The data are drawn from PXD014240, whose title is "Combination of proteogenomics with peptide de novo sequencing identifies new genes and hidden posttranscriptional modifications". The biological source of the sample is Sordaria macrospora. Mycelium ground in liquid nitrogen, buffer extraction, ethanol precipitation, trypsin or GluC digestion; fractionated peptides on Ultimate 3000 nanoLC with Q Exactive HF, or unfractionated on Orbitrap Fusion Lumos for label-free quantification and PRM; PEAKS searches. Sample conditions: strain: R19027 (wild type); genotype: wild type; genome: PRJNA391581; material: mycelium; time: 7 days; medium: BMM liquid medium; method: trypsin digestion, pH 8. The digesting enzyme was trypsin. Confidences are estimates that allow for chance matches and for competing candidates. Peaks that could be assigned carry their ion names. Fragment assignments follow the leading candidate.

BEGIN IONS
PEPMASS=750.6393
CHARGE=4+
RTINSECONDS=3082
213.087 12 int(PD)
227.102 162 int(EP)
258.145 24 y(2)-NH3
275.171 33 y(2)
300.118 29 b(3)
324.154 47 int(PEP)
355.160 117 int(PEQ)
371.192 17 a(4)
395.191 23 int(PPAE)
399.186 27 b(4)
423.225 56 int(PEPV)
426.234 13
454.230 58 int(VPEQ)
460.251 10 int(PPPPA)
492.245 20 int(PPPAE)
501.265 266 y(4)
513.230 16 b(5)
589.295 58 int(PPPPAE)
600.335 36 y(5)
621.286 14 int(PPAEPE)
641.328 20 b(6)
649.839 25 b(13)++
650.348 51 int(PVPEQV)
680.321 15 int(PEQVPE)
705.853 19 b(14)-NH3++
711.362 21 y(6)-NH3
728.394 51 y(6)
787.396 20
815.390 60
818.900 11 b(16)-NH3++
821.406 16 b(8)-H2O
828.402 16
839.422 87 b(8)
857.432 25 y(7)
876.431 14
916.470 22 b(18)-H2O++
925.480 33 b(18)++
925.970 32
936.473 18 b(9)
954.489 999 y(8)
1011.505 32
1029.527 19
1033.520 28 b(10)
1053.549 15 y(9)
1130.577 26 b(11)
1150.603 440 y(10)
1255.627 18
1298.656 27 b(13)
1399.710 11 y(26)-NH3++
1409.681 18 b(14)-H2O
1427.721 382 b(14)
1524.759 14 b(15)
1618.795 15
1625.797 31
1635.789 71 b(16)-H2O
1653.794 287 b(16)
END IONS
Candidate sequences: {"SPDVNKPTPPPPAEPEPVPVPEQVPEQK": "99%"}
Mods: none | Explained intensity: 93% | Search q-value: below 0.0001 | Organism: Sordaria macrospora | Measured neutral mass: 2998.528 Da | Order not shown by the fragments: S1-D3, P7-T8, P12-A13, P17-V18, P25-E26, Q27-K28